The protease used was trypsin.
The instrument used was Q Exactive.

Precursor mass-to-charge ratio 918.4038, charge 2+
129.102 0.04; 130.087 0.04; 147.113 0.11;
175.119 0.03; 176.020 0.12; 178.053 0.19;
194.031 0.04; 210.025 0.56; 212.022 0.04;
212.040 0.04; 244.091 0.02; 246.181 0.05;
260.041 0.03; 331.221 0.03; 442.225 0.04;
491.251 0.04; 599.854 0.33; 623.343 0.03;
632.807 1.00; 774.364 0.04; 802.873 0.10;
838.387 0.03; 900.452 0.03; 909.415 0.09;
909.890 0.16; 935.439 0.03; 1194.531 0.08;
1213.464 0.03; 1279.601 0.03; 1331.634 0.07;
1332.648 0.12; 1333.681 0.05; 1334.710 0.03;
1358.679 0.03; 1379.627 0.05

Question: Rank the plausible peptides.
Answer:
* C[+57.0215]AGPAGQHDFGDEFTVK [99%]

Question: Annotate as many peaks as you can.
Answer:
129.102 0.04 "y1-H2O"; 130.087 0.04 "y1-NH3"; 147.113 0.11 "y1";
175.119 0.03 "unknown"; 176.020 0.12 "unknown"; 178.053 0.19 "unknown";
194.031 0.04 "unknown"; 210.025 0.56 "unknown"; 212.022 0.04 "unknown";
212.040 0.04 "unknown"; 244.091 0.02 "unknown"; 246.181 0.05 "y2";
260.041 0.03 "unknown"; 331.221 0.03 "unknown"; 442.225 0.04 "unknown";
491.251 0.04 "unknown"; 599.854 0.33 "unknown"; 623.343 0.03 "y5";
632.807 1.00 "unknown"; 774.364 0.04 "y14^2"; 802.873 0.10 "y15^2";
838.387 0.03 "y16^2"; 900.452 0.03 "unknown"; 909.415 0.09 "precursor-H2O^2";
909.890 0.16 "precursor-NH3^2"; 935.439 0.03 "unknown"; 1194.531 0.08 "y10";
1213.464 0.03 "b12"; 1279.601 0.03 "unknown"; 1331.634 0.07 "unknown";
1332.648 0.12 "unknown"; 1333.681 0.05 "unknown"; 1334.710 0.03 "unknown";
1358.679 0.03 "unknown"; 1379.627 0.05 "y12"